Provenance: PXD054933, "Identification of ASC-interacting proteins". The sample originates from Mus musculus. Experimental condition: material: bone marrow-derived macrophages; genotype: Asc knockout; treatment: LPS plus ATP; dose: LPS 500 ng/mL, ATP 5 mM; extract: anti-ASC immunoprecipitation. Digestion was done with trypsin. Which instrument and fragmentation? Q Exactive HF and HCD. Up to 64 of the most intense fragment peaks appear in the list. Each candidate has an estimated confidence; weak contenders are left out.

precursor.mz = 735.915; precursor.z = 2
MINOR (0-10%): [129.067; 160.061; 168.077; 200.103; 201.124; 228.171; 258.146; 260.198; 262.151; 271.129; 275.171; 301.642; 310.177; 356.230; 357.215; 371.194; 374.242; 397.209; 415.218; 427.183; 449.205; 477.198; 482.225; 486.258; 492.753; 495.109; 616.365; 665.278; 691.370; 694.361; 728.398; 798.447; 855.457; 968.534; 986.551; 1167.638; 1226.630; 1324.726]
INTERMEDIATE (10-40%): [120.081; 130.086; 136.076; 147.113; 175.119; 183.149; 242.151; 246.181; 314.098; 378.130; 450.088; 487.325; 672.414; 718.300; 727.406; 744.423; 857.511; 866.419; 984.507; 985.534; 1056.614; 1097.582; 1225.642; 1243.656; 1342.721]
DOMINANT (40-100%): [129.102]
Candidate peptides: no peptide assigned
Neutral mass: 1469.815 Da